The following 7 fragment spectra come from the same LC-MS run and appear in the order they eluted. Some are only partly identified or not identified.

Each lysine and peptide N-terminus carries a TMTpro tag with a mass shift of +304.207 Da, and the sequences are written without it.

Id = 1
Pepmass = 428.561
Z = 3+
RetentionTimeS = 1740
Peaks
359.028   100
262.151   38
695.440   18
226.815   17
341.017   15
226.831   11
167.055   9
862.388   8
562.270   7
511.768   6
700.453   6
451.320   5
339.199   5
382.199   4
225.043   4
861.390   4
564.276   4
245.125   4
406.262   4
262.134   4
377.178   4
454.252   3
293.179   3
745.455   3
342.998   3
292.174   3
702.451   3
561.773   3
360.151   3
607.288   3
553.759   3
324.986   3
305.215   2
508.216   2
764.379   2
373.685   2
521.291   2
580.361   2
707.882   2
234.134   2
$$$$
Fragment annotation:
245.125 → y2-NH3
262.151 → y2
305.215 → whole tag
339.199 → b3++
360.151 → y3-NH3
373.685 → y6-NH3++
377.178 → y3
382.199 → y6++
406.262 → b1
454.252 → b5++
508.216 → y4
511.768 → b6++
521.291 → b2
607.288 → y5
861.390 → y7-NH3
What it could be:
1. TDRVMN[+0.9840]SR: very high, 99%

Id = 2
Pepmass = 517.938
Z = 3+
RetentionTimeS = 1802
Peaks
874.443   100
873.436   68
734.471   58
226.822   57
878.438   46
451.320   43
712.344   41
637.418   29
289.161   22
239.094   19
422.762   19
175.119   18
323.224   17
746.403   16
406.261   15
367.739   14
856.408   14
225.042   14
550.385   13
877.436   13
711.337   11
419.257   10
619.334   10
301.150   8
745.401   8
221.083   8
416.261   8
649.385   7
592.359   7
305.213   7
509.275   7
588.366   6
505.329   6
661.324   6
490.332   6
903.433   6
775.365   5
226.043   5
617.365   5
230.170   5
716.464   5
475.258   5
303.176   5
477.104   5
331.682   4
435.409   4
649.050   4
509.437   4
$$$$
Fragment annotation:
175.119 → y1
301.150 → internal-NSV
305.213 → whole tag
406.261 → b1
475.258 → y4
505.329 → b2
592.359 → b3
649.385 → b4
661.324 → y6
775.365 → y7
903.433 → y8
What it could be:
1. TVSGQNAN[+0.9840]NSVR: moderate, 65%
2. TVSGQNANN[+0.9840]SVR: very low, 10%

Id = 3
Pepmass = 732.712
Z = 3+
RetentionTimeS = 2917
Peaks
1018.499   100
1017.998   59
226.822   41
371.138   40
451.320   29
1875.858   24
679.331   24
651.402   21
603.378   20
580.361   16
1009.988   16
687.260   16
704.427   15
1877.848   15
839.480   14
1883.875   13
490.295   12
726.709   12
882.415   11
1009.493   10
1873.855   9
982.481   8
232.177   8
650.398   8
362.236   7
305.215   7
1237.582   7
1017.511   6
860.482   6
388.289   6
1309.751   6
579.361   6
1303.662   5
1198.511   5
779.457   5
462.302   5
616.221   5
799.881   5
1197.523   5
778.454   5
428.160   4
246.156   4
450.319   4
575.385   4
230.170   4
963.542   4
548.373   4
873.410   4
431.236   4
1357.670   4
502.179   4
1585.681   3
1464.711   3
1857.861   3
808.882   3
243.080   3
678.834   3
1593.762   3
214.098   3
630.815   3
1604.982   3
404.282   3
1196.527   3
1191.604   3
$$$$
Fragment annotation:
305.215 → whole tag
362.236 → b1
451.320 → y1
462.302 → a2
490.295 → b2
575.385 → a3
580.361 → y2
603.378 → b3
726.709 → prec-H2O+++
839.480 → y5
860.482 → b6
1237.582 → y9
1464.711 → y12
1593.762 → y13
What it could be:
1. GQIEGAVSSSDASTEK with a sodium ion in place of a proton (+21.982 Da) (unlocalised): high, 90%

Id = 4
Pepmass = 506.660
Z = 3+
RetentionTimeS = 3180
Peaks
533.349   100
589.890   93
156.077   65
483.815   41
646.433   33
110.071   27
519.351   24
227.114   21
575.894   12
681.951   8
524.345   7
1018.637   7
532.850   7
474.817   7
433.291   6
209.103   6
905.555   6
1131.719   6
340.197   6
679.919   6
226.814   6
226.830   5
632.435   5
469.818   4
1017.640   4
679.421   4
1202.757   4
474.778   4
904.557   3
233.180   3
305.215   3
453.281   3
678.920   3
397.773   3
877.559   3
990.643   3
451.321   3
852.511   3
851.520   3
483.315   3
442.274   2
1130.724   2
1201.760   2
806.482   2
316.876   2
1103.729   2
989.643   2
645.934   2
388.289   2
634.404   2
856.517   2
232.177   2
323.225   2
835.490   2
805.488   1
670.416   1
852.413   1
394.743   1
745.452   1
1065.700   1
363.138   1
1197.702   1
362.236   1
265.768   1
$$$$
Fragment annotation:
110.071 → H immonium
156.077 → y1
209.103 → y2-H2O
227.114 → y2
305.215 → whole tag
340.197 → y3
362.236 → b1
397.773 → b2++
433.291 → b3++
453.281 → y4
483.815 → b4++
524.345 → b5-H2O++
533.349 → b5++
589.890 → b6++
646.433 → b7++
681.951 → b8++
What it could be:
1. GKATVILAH: very high, 99%

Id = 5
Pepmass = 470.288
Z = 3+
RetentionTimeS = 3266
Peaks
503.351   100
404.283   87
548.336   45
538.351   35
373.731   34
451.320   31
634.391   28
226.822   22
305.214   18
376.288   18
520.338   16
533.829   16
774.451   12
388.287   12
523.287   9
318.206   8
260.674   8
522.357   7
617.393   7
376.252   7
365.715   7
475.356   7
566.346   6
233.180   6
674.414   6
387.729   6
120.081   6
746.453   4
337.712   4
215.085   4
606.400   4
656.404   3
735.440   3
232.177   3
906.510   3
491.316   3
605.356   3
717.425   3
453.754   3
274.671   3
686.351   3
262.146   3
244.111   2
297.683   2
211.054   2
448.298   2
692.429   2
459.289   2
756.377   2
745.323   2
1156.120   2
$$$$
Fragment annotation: -
What it could be: unknown

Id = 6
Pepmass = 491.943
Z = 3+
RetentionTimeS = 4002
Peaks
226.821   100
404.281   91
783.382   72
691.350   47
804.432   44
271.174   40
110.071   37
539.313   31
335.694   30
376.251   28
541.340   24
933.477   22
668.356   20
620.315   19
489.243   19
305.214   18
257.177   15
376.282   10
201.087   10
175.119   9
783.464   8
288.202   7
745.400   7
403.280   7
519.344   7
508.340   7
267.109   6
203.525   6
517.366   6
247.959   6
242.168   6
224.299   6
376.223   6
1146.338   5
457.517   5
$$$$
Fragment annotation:
110.071 → H immonium
175.119 → y1
267.109 → internal-HE
271.174 → b2++
288.202 → y2
305.214 → whole tag
335.694 → b3++
376.282 → a1
404.281 → b1
489.243 → y3-NH3
541.340 → b2
620.315 → y4
691.350 → y5
783.464 → b4
804.432 → y6
933.477 → y7
What it could be:
1. VHELANW[+31.9898]LR: high, 90%

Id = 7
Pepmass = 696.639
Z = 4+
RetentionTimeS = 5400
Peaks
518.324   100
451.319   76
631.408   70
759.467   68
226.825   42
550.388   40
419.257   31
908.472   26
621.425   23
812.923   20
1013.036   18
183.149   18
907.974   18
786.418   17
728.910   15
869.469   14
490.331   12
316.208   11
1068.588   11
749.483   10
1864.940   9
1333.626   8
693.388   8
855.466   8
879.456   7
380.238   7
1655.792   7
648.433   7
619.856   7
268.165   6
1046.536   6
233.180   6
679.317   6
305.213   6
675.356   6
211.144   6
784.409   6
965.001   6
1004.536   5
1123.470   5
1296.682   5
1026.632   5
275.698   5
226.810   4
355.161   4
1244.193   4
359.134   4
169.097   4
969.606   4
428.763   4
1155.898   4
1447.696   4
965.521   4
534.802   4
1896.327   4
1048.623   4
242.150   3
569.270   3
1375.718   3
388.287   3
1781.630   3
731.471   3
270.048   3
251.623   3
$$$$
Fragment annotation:
169.097 → internal-PA
183.149 → internal-PI-CO
211.144 → internal-PI
242.150 → internal-LQ
268.165 → internal-PIG
275.698 → y2++
305.213 → whole tag
359.134 → internal-GWD
419.257 → b1
451.319 → y1
490.331 → a2
518.324 → b2
534.802 → y8++
550.388 → y2
569.270 → internal-PIGWD
619.856 → y10++
621.425 → y3
631.408 → b3
693.388 → y11++
728.910 → y12++
731.471 → a4
749.483 → y5
759.467 → b4
786.418 → y13++
879.456 → y14++
907.974 → y15++
908.472 → y15++ 13C
969.606 → b6
1004.536 → y17-NH3++
1013.036 → y17++
1026.632 → b7
1068.588 → y8
What it could be:
1. NVLQPIGWDAFGLPAEGAAVK, carrying a sodium ion in place of a proton (+21.982 Da) at an undetermined site: high, 90%

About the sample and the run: Protease for the digest: trypsin. Instrument used: Orbitrap Fusion Lumos.